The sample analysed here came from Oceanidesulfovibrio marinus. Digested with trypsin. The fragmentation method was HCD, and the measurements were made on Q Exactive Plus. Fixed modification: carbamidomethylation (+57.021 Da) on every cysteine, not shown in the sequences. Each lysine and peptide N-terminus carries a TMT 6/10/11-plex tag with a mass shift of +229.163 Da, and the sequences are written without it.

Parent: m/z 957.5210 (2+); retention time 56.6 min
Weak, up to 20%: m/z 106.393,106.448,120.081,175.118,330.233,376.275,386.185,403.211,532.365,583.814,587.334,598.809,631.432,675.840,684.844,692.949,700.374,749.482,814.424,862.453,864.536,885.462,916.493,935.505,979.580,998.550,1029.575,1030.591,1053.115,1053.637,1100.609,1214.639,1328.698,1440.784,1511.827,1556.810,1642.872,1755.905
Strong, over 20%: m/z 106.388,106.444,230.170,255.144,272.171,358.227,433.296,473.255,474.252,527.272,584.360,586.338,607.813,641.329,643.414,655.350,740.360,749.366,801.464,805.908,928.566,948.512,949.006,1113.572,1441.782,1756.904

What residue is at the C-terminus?
R = arginine.

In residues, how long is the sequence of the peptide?
It has 15 residues.

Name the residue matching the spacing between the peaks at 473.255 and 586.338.
Subtraction gives 113.083, which matches the residue mass of leucine or isoleucine (L/I) (113.084).

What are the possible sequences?
QDLNNALDTLLAMPR - almost certain, 99%

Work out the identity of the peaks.
175.118: y1 | 230.170: tag ion | 255.144: y2-NH3 | 272.171: y2 | 330.233: a1 | 358.227: b1 | 386.185: y3-NH3 | 403.211: y3 | 473.255: b2 | 474.252: y4 | 586.338: b3 | 587.334: y5 | 700.374: b4 | 801.464: y7 | 814.424: b5 | 885.462: b6 | 916.493: y8 | 948.512: precursor-H2O++ | 949.006: precursor-NH3++ | 998.550: b7 | 1029.575: y9 | 1100.609: y10 | 1113.572: b8 | 1328.698: y12 | 1440.784: b11 | 1441.782: y13 | 1511.827: b12 | 1556.810: y14 | 1642.872: b13

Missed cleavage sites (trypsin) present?
None.

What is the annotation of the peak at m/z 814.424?
The identity of the m/z 814.424 peak is b5: the first 5 residues (QDLNN), charge 1+.

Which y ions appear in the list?
y1, y2, y3, y4, y5, y7, y8, y9, y10, y12, y13 and y14.